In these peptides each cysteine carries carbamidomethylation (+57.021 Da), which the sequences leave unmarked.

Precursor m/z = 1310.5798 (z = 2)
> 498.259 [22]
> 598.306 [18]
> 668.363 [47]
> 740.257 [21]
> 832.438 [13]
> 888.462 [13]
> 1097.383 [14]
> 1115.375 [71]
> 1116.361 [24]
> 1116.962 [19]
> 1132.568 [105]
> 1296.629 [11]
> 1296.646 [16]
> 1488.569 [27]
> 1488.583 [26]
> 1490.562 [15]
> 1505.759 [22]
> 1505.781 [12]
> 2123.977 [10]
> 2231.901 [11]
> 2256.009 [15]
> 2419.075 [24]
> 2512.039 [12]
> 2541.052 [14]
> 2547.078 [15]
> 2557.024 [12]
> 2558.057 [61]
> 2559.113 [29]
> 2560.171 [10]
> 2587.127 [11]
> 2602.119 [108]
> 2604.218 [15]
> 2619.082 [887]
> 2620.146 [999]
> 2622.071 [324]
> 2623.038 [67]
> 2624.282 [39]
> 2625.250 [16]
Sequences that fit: {"SNYMDECNTPLYPFGYGISYTK": "90%"}
Elemental formula: C118H166N26O38S2
Error: +5.8 ppm
Matched intensity: 43%
Backbone bonds with an ion: 7 of 21
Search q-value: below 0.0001
Protein match: Periplasmic beta-glucosidase (bglX, A0A3M7L6Z4)
Residues: 638-659
Stretches of unproven order: S1-N2, M4-E6, C7-T9, P10-Y12, P13-Y16, G17-I18, S19-K22
Fragment matches:
> 498.259 [22] [y4]
> 598.306 [18] [?]
> 668.363 [47] [y6]
> 740.257 [21] [b6]
> 832.438 [13] [?]
> 888.462 [13] [?]
> 1097.383 [14] [b9-H2O]
> 1115.375 [71] [b9]
> 1116.361 [24] [?]
> 1116.962 [19] [?]
> 1132.568 [105] [y10]
> 1296.629 [11] [?]
> 1296.646 [16] [?]
> 1488.569 [27] [?]
> 1488.583 [26] [b12]
> 1490.562 [15] [?]
> 1505.759 [22] [y13]
> 1505.781 [12] [?]
> 2123.977 [10] [?]
> 2231.901 [11] [?]
> 2256.009 [15] [y19]
> 2419.075 [24] [y20]
> 2512.039 [12] [?]
> 2541.052 [14] [?]
> 2547.078 [15] [?]
> 2557.024 [12] [?]
> 2558.057 [61] [?]
> 2559.113 [29] [?]
> 2560.171 [10] [?]
> 2587.127 [11] [?]
> 2602.119 [108] [?]
> 2604.218 [15] [?]
> 2619.082 [887] [?]
> 2620.146 [999] [parent]
> 2622.071 [324] [?]
> 2623.038 [67] [?]
> 2624.282 [39] [?]
> 2625.250 [16] [?]

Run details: This sample is of Chryseobacterium nematophagum origin. Sample details: material: culture supernatant (secreted proteins); time: overnight culture; extract: TCA precipitation. Protease used: trypsin. Measured on timsTOF HT.